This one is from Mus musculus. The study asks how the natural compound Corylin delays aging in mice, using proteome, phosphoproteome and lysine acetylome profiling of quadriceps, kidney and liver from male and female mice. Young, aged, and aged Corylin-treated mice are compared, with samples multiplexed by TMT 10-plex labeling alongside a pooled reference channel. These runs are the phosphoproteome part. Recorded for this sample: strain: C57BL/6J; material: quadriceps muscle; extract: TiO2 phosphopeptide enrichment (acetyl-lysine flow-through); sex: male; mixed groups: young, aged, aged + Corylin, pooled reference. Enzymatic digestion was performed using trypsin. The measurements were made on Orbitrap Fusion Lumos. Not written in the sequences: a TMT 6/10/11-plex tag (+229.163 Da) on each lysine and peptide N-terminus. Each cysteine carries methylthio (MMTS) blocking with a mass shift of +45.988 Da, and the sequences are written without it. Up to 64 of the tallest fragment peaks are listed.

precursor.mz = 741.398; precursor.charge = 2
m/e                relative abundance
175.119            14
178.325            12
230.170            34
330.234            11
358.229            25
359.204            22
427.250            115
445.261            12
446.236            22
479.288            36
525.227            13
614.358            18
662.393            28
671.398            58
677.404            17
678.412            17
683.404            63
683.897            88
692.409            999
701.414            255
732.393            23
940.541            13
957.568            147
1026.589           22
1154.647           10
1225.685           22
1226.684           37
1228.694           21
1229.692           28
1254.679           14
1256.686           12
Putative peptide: QS[+79.9663]PGKSPSR
Match probability: 99%
Also possible: nothing close
Chemical formula: C54[13C]8H107N16[15N]2O21P
Monoisotopic mass: 1480.7805 Da
Explained intensity: 68%
Bond coverage: 5 of 8
Precursor neutral mass: 1480.781 Da
Fragment ions:
| m/z | ion |
|---|---|
| 175.12 | y1 |
| 230.17 | cleaved tag |
| 330.23 | a1 |
| 358.23 | b1 |
| 359.20 | y3 |
| 427.25 | b2-H3PO4 |
| 446.24 | y4 |
| 479.29 | y7^2 |
| 525.23 | b2 |
| 692.41 | p-H3PO4^2 |
| 732.39 | p-H2O^2 |
| 940.54 | y7-NH3 |
| 957.57 | y7 |
| 1026.59 | y8-H3PO4 |